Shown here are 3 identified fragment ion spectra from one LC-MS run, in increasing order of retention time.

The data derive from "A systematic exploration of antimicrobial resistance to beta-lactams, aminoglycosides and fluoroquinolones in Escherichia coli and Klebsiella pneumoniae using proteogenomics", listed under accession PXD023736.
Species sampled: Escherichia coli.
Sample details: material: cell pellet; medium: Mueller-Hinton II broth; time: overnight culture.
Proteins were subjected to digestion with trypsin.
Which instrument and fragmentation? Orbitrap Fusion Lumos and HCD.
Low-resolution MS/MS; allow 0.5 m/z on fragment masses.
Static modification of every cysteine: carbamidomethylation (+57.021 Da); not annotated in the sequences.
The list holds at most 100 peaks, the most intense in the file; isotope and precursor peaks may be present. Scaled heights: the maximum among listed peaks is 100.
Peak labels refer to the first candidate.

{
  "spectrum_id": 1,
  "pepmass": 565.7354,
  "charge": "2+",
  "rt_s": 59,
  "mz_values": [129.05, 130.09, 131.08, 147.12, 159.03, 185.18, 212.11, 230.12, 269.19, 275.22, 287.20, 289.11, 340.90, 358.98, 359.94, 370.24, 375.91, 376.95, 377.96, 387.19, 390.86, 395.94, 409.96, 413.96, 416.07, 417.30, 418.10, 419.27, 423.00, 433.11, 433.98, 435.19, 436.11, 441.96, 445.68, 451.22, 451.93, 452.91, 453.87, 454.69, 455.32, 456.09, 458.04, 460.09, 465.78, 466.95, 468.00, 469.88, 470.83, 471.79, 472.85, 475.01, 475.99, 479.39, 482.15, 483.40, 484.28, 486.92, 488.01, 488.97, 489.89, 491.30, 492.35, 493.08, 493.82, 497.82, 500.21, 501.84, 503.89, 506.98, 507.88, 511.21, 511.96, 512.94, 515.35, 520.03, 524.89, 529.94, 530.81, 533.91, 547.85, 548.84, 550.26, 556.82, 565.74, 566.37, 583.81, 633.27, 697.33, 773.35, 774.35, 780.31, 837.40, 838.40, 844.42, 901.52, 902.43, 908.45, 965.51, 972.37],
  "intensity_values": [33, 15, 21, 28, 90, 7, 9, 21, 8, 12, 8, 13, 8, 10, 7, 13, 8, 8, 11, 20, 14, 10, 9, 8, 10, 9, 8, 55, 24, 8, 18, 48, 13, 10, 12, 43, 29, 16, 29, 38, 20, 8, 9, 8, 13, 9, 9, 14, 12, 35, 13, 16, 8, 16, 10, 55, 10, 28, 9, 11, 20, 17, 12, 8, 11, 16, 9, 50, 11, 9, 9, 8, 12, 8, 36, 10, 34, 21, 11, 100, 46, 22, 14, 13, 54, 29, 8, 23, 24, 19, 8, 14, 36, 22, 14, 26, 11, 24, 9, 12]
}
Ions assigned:
147.12	y1+ +K
275.22	y2+ +K
435.19	y3+ +C
550.26	y4+ +D
697.33	y5+ +M[+15.9949]
844.42	y6+ +M[+15.9949]
901.52	y7+ +G
451.22	y7++
972.37	y8+ +A
515.35	y9++ +G
159.03	b2+ +TG
230.12	b3+ +A
287.20	b4+ +G
129.05	y1-H2O+
212.11	b3-H2O+
269.19	b4-H2O+
416.07	b5-H2O+
131.08	a2+
556.82	p-H2O++
436.11	y3+ 13C
902.43	y7+ 13C
Peptide: TGAGM[+15.9949]M[+15.9949]DCKK
Confidence: very strong, 99%
Runners-up: none close
Order not fixed by the main ion series: none

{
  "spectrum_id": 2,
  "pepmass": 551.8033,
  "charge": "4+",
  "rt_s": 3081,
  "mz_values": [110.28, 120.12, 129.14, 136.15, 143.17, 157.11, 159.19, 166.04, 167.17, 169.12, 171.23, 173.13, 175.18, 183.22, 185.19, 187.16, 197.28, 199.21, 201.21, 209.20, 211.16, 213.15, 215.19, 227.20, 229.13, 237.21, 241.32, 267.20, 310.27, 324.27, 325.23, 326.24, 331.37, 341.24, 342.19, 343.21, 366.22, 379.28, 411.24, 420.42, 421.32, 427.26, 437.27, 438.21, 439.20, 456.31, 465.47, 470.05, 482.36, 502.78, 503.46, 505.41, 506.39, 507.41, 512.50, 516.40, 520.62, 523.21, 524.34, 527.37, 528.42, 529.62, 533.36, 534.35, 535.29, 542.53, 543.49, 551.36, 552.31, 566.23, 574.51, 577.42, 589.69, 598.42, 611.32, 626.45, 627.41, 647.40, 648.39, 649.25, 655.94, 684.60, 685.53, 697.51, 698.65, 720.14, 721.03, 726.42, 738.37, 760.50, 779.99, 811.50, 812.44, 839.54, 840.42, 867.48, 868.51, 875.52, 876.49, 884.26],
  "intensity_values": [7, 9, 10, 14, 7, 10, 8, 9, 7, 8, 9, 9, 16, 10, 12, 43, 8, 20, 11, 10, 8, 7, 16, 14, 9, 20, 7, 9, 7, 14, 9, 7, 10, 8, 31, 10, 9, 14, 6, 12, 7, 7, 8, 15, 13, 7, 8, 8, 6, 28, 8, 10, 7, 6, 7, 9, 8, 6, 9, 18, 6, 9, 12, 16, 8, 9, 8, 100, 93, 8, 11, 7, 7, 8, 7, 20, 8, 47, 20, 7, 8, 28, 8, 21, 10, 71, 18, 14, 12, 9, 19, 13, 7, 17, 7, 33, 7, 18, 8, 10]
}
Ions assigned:
175.18	y1+ +R
482.36	y4+ +HLG
611.32	y5+ +E
726.42	y6+ +D
839.54	y7+ +L
456.31	b3+ +RWL
527.37	b4+ +A
626.45	b5+ +V
811.50	b7+ +AN
215.19	y2-NH3+
129.14	a1+
697.51	b6+ or y13++
159.19	immonium W
528.42	b4+ 13C
627.41	b5+ 13C
812.44	b7+ 13C
840.42	y7+ 13C
Peptide: RWLAVANPSLSAVLDEHLGR
Confidence: very strong, 99%
Runners-up: none close
Order not fixed by the main ion series: R1-L3, A6-N7, P8-V13, H17-G19

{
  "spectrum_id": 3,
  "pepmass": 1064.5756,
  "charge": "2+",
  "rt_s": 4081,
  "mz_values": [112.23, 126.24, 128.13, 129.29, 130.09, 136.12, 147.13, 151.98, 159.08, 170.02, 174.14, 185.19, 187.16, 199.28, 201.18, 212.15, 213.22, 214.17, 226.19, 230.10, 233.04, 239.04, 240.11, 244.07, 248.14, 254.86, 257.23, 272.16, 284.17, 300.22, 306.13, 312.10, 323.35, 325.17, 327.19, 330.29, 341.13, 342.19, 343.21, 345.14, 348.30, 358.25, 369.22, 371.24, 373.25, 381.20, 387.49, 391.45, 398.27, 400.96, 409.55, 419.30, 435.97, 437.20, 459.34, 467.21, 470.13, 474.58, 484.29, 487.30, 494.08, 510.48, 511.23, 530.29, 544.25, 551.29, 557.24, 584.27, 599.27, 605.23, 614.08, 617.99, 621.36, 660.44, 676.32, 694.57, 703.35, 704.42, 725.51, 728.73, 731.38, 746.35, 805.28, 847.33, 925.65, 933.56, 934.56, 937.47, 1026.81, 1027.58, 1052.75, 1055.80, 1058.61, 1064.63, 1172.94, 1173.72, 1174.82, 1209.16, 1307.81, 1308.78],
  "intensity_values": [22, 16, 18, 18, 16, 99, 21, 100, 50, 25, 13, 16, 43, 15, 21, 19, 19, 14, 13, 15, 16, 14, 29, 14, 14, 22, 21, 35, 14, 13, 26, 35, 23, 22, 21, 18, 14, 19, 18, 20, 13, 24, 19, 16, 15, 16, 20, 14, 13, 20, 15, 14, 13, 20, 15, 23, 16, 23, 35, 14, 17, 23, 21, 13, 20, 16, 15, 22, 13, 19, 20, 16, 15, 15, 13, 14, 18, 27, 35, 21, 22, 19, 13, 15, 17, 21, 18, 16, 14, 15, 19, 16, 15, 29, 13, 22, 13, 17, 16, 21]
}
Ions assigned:
387.49	y3+ +VLR
484.29	y4+ +P
725.51	y6+ +LQ
925.65	y8+ +AE
1026.81	y9+ +T
1173.72	y10+ +F
257.23	b2+ +QQ
358.25	b3+ +T
599.27	b6+ +IGA
369.22	y3-H2O+
239.04	b2-H2O+
240.11	b2-NH3+
341.13	b3-NH3+
511.23	b5-NH3+
694.57	b7-H2O+
937.47	b9-H2O+
330.29	a3+
1055.80	p-H2O++
1174.82	y10+ 13C
Peptide: QQTIGALQDFTAELQPVLR
Confidence: strong, 90%
Runners-up: none close
Order not fixed by the main ion series: I4-A6, L7-D9, A12-E13, L14-Q15, V17-R19